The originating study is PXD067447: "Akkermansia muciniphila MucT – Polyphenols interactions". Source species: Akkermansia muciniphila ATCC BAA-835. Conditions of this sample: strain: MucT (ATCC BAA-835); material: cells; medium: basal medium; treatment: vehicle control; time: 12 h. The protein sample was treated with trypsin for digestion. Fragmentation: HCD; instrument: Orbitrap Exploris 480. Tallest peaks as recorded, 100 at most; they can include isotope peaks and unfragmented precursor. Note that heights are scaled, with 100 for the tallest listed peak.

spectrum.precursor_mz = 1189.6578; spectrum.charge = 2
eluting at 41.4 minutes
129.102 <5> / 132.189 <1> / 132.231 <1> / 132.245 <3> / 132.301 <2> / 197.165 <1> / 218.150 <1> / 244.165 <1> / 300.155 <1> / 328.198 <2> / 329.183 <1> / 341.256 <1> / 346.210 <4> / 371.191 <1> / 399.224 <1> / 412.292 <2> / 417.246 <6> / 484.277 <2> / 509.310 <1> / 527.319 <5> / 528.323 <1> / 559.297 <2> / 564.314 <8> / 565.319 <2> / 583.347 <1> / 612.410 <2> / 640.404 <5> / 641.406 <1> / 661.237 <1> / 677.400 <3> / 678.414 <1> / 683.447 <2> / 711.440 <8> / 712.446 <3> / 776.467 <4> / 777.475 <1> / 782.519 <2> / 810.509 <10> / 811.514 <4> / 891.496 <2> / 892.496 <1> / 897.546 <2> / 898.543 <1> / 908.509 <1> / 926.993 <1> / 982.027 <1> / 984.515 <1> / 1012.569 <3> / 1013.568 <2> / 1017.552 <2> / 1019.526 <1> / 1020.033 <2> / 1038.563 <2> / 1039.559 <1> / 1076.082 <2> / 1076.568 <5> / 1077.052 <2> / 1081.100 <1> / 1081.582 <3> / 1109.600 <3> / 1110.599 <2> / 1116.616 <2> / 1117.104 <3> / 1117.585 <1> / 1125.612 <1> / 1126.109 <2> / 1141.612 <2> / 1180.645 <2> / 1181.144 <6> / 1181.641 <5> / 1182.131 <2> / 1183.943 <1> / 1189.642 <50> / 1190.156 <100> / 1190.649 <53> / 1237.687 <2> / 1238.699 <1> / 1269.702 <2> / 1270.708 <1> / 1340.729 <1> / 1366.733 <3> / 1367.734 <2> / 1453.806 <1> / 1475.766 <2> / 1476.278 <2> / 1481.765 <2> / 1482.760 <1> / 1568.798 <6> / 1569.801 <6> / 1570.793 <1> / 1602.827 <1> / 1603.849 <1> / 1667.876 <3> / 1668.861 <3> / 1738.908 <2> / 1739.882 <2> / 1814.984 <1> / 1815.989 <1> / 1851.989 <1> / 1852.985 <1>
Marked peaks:
218.150 y2
346.210 y3
417.246 y4
564.314 y5
677.400 y6
776.467 y7
891.496 y8
1038.563 y9
1109.600 y10
1237.687 y11
1366.733 y12
1481.765 y13
1568.798 y14
1667.876 y15
1738.908 y16
1851.989 y17
1019.526 y19 2+
1076.082 y20 2+
1125.612 y21 2+
341.256 b3
412.292 b4
527.319 b5
640.404 b6
711.440 b7
810.509 b8
897.546 b9
1012.569 b10
1141.612 b11
1269.702 b12
1340.729 b13
1602.827 b15
1814.984 b17
1116.616 b21 2+
129.102 y1-H2O
328.198 y3-H2O
329.183 y3-NH3
1117.104 y21-NH3 2+
509.310 b5-H2O
612.410 a6
683.447 a7
782.519 a8
1180.645 prec-H2O 2+
1181.144 prec-NH3 2+
300.155 internal-LAD
371.191 internal-ADLA
399.224 internal-VLAD
528.323 b5 iso1
565.319 y5 iso1
641.406 b6 iso1
712.446 b7 iso1
777.475 y7 iso1
811.514 b8 iso1
892.496 y8 iso1
898.543 b9 iso1
1013.568 b10 iso1
1020.033 y19 2+ iso1
1039.559 y9 iso1
1110.599 y10 iso1
1126.109 y21 2+ iso1
1181.641 prec-NH3 2+ iso1
1238.699 y11 iso1
1270.708 b12 iso1
1367.734 y12 iso1
1482.760 y13 iso1
1569.801 y14 iso1
1570.793 y14 iso2
1815.989 b17 iso1
1852.985 y17 iso1
Proposed peptides:
1. KVLADLAVSDEKAFDVIFAQAK	99%
Formula: C109H176N26O33; Explained intensity: 41%; Cleavages seen: 21 of 21; Protein: Large ribosomal subunit protein bL20 (rplT, B2ULJ1); Residues: 93-114; Protein's organism: Akkermansia muciniphila